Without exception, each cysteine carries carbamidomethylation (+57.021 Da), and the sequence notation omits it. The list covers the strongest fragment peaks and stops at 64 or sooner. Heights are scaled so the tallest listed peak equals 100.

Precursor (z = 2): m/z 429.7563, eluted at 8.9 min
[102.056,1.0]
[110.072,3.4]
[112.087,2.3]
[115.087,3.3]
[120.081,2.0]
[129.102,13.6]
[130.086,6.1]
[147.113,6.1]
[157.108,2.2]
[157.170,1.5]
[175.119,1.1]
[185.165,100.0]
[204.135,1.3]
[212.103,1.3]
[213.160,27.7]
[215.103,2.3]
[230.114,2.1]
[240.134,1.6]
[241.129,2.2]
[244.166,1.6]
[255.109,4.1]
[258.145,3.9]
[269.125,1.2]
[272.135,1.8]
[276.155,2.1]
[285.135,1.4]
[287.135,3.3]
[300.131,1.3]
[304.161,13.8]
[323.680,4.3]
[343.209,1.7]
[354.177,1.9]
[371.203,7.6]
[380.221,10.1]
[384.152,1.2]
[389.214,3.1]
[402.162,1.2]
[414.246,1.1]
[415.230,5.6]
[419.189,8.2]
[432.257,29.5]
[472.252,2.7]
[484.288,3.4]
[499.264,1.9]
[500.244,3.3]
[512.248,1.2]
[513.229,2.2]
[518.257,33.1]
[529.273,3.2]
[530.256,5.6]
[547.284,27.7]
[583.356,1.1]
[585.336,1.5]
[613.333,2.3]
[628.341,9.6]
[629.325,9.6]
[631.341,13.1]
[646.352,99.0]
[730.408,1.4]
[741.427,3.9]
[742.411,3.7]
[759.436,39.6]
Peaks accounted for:
| m/z | ion |
|---|---|
| 147.113 | y1 +K |
| 276.155 | y2 +E |
| 432.257 | y3 +R |
| 547.284 | y4 +D |
| 646.352 | y5 +V |
| 323.680 | y5 2+ |
| 759.436 | y6 +L |
| 380.221 | y6 2+ |
| 213.160 | b2 +VL |
| 583.356 | b5 +VDR |
| 129.102 | y1-H2O |
| 130.086 | y1-NH3 |
| 258.145 | y2-H2O |
| 414.246 | y3-H2O |
| 415.230 | y3-NH3 |
| 529.273 | y4-H2O |
| 530.256 | y4-NH3 |
| 628.341 | y5-H2O |
| 629.325 | y5-NH3 |
| 741.427 | y6-H2O |
| 742.411 | y6-NH3 |
| 185.165 | a2 |
| 215.103 | int(VD) |
| 272.135 | int(DR) |
| 371.203 | int(VDR) |
| 484.288 | int(LVDR) |
| 500.244 | int(VDRE) |
| 102.056 | Imm-E |
| 112.087 | Imm-R-NH3 |
Peptide: VLVDREK 99%
PTMs: none
Molecular formula: C37H67N11O12
Calculated mass: 857.4971 Da
Precursor error: +1.1 ppm
Share of listed intensity explained: 78%
Bond coverage: 6 of 6

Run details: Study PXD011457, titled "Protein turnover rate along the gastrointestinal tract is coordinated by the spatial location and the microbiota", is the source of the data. The specimen is from Mus musculus. The sample: fraction: SAX fraction pH 11. Enzyme: trypsin. The peptide ions were fragmented by HCD.